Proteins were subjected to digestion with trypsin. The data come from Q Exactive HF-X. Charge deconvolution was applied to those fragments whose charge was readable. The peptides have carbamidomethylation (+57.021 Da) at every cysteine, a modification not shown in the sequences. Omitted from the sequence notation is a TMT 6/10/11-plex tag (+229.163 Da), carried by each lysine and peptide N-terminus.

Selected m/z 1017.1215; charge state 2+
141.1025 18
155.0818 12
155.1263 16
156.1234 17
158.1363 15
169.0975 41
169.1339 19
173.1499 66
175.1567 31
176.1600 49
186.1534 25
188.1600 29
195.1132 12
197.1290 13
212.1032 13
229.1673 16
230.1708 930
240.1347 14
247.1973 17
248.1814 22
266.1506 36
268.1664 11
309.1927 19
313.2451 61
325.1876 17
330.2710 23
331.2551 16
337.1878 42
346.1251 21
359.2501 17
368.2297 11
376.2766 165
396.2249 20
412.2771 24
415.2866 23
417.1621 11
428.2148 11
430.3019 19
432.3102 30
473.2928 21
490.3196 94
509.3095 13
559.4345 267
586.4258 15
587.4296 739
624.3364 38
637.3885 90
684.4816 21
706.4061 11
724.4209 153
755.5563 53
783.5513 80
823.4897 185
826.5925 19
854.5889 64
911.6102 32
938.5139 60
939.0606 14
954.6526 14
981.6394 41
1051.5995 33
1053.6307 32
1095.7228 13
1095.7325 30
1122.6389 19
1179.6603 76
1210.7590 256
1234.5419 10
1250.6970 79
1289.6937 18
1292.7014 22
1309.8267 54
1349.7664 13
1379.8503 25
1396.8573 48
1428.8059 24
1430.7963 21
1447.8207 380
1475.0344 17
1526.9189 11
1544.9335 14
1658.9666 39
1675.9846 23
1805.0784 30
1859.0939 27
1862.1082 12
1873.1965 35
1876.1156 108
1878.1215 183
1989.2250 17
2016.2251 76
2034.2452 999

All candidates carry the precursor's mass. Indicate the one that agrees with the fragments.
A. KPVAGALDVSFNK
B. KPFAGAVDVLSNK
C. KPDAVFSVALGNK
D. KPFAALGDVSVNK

A: KPVAGALDVSFNK. Matches (b and y ions) = 20 for A, 5 for B, 5 for C and 5 for D.

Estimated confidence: 99%
Fragment matches: y1 = 376.2766, y2 = 490.3196, y3 = 637.3885, y4 = 724.4209, y5 = 823.4897, y6 = 938.5139, y7 = 1051.5995, y8 = 1122.6389, y9 = 1179.6603, y10 = 1250.6970, y11 = 1349.7664, b1 = 587.4296, b2 = 684.4816, b3 = 783.5513, b4 = 854.5889, b5 = 911.6102, b7 = 1095.7325, b8 = 1210.7590, b9 = 1309.8267, b10 = 1396.8573, y1-NH3 = 359.2501, y2-NH3 = 473.2928, y4-H2O = 706.4061, y12-H2O = 1428.8059, a1 = 559.4345, a3 = 755.5563, a4 = 826.5925, int(PV-CO) = 169.1339, int(PV) = 197.1290, int(PVA) = 268.1664, int(PVAG) = 325.1876, int(PVAGA) = 396.2249, int(PVAGAL) = 509.3095, cleaved tag = 230.1708